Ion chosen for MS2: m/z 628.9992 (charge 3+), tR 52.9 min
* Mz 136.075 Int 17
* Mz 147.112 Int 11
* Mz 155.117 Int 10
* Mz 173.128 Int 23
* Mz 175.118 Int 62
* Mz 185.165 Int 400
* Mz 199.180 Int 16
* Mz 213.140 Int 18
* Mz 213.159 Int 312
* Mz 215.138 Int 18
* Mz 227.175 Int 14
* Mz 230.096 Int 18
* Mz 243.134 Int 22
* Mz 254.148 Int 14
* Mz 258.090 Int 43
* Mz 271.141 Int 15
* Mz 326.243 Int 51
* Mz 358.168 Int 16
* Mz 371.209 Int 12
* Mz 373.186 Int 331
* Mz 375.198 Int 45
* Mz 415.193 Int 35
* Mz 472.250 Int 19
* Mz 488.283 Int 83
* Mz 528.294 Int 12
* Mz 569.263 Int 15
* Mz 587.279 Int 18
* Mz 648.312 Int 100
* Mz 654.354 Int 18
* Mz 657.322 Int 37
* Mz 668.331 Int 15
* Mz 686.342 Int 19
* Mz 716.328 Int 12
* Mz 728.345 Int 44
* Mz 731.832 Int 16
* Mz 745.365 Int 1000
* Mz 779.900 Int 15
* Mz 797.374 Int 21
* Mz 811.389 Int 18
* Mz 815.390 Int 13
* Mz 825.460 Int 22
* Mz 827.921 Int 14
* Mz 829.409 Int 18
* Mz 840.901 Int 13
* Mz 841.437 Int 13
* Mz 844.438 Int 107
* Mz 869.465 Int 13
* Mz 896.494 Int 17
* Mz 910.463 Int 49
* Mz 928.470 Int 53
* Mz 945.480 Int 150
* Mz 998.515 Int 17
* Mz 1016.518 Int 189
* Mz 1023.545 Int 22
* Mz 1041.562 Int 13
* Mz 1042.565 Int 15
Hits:
* VLLEDGK[+114.0429]ATVPC[+57.0215]LAER	99%
Mass error: -0.9 ppm; Intensity explained: 85%; Cleavages seen: 10 of 15; Organism: Mus musculus
Explained peaks: 175.118 = y1; 375.198 = y3; 488.283 = y4; 648.312 = y5; 745.365 = y6; 373.186 = y6^2; 844.438 = y7; 945.480 = y8; 1016.518 = y9; 213.159 = b2; 326.243 = b3; 869.465 = b7; 1041.562 = b9; 358.168 = y3-NH3; 728.345 = y6-NH3; 998.515 = y9-H2O; 1023.545 = b9-H2O; 185.165 = a2; 199.180 = internal LL-CO; 215.138 = internal LE-CO; 227.175 = internal LL; 230.096 = internal PC[+57.0215]-CO; 243.134 = internal LE; 258.090 = internal PC[+57.0215]; 415.193 = internal DGK[+114.0429]; 472.250 = internal GK[+114.0429]AT; 1042.565 = b9 13C

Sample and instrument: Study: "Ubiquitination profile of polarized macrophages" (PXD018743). Biological source: Mus musculus. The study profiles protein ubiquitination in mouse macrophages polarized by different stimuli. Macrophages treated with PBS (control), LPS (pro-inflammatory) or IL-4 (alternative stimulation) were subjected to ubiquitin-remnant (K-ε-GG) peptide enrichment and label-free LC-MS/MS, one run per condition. Sample conditions: material: macrophages; treatment: lipopolysaccharide; extract: K-ε-GG ubiquitin remnant peptide enrichment. Digestion of the proteins employed trypsin. Fragmentation by HCD; spectra measured on Q Exactive.